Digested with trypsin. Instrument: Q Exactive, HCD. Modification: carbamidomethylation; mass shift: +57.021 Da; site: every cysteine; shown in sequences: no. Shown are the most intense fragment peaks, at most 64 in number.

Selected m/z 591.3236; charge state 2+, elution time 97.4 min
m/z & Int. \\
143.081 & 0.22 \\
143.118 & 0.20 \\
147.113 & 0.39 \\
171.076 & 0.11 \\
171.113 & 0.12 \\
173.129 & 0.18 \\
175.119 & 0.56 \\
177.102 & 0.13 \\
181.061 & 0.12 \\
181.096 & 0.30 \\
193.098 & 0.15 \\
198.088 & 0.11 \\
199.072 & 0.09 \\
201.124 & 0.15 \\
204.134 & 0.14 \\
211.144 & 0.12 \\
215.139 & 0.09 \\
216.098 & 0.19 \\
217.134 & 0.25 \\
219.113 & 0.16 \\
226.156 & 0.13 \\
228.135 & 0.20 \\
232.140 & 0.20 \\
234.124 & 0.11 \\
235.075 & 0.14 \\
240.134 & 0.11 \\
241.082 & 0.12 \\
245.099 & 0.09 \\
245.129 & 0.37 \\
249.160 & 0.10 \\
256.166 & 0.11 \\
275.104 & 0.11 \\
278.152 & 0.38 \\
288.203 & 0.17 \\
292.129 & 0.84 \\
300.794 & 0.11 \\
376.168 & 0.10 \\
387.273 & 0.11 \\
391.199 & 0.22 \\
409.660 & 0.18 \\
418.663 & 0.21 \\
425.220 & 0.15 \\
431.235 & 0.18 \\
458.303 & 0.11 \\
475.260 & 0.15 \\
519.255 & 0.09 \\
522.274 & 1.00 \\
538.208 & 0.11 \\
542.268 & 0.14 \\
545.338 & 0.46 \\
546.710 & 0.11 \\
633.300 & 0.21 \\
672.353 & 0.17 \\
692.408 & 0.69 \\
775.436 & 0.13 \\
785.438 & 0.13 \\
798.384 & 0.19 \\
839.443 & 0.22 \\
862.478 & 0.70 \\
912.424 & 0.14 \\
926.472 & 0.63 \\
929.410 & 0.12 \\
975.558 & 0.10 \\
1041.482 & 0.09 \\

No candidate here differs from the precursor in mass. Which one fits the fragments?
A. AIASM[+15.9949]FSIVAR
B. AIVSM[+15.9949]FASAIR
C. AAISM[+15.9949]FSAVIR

C fits best.

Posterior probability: 99%
Identified fragments: y8-CH4SO 862.48 | y6 692.41 | y8 926.47 | y1 175.12 | y5 545.34 | b2 143.08 | y7 839.44 | y2 288.20 | y3 387.27 | b3 256.17 | y4 458.30 | y9-CH4SO 975.56
Likely interfering peptide: YQVQSQENFEPFMK/3 at m/z 592.27, with y1 147.11 | y2 278.15 | b2 292.13 | b3 391.20 | y3 425.22 | b4 519.26 | y4 522.27 | y6 798.38 | y7 912.42